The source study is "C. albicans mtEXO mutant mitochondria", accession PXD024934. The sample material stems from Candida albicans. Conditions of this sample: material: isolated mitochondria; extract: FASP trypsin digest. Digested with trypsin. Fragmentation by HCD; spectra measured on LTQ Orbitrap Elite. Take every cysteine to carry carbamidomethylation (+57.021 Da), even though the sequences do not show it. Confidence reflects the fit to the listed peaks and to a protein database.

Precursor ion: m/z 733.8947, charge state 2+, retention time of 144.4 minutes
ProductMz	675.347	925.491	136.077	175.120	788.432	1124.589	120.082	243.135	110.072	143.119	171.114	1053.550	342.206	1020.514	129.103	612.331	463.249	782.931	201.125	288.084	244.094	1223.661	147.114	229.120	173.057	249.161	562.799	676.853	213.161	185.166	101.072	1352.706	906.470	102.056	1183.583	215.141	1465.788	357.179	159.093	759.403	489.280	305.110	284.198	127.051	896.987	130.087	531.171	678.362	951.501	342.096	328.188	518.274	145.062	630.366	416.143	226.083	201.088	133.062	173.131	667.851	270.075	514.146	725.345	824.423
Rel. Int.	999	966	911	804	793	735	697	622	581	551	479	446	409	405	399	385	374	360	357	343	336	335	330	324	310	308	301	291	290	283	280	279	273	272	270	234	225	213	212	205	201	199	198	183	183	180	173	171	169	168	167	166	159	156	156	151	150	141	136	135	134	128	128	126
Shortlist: {"GILYNFENLIDR": "90%"}
Mods: none
Mass error: +12.5 ppm
Cleavages seen: 7 of 11
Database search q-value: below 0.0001
Fragment annotation:
* 102.056 = imm. E
* 120.082 = imm. F
* 136.077 = imm. Y
* 143.119 = a2+
* 171.114 = b2+
* 175.120 = y1+
* 284.198 = b3+
* 342.206 = internal-LID
* 357.179 = internal-ENL
* 630.366 = y5+
* 759.403 = y6+
* 906.470 = y7+
* 1020.514 = y8+
* 1183.583 = y9+